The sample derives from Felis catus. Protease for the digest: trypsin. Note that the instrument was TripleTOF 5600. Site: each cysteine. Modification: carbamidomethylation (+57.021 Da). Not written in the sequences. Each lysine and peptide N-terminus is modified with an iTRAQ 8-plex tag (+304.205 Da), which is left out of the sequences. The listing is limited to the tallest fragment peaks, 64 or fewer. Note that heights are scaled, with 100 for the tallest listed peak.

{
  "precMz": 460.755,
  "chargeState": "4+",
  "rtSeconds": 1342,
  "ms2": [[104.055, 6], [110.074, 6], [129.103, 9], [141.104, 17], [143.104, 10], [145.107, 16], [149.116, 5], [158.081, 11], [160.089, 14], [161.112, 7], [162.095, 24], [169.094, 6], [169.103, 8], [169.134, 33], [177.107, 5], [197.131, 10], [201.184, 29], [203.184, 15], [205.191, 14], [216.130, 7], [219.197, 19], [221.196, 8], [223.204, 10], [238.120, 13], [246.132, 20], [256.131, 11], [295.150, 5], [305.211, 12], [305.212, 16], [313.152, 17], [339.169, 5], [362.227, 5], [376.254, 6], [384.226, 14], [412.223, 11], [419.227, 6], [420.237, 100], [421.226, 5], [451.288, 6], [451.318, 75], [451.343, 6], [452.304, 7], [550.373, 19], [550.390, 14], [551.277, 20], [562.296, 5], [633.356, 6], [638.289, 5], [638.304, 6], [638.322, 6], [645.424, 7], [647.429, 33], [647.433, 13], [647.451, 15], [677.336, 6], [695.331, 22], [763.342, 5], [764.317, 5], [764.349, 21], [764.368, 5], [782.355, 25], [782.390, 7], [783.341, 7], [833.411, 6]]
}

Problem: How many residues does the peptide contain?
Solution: 13 residues long.

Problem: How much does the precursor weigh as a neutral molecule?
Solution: Subtract 1.00728 from the m/z and multiply the result by 4: 1838.991 Da.

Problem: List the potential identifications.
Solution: DMSGSPASGVPVK (very strong)

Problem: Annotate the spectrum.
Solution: b1 at 420.237, y1 at 451.318, b5 at 782.355, b4 at 695.331, b5-H2O at 764.349, b2 at 551.277, y2 at 550.390, y3 at 647.433, tag ion at 305.211, b3 at 638.304, b4-H2O at 677.336, M immonium at 104.055

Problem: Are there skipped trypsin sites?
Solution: No, none.